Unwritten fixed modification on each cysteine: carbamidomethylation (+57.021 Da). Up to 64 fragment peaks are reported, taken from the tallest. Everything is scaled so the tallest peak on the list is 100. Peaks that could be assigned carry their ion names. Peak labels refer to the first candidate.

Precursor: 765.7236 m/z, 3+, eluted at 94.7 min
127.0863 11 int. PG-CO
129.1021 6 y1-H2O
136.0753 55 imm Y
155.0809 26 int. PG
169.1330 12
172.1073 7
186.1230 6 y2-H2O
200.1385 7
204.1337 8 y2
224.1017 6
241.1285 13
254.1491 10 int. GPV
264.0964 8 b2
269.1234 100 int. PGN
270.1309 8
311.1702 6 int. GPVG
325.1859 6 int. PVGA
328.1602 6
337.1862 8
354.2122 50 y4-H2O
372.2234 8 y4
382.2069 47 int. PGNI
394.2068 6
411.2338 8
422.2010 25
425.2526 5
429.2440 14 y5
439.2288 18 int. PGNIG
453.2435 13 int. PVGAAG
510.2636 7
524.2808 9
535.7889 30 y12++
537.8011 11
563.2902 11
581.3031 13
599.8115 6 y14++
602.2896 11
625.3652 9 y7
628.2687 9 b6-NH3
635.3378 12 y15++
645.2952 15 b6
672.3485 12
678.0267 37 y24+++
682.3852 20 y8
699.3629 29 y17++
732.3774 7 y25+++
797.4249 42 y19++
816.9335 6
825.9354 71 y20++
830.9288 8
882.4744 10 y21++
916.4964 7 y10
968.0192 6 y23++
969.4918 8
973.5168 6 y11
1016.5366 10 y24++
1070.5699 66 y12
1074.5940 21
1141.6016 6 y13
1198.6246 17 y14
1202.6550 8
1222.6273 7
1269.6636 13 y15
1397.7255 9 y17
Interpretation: (carb)-GYPGNIGPVGAAGAPGPHGPVGPAGK
ID confidence: very high
PTMs: carbamylation on the N-terminus
Molecular formula: C102H155N31O30
Matched intensity: 77%
Cleavages seen: 18 of 25
Protein: Collagen alpha-2(I) chain (COL1A2, P08123)
Protein's organism: Homo sapiens
Measured neutral mass: 2294.149 Da

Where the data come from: The sample analysed here came from Homo sapiens. Sample details: material: cultured cells; method: SILAC triplex (light, medium, heavy), Q Exactive HCD DDA; mixed cell types: embryonic stem cells, embryonic stem cell-derived MSC, bone marrow-derived MSC; extract: nuclear protein fraction; fraction: 12. Proteins were cut into peptides with trypsin. Frag. method: HCD.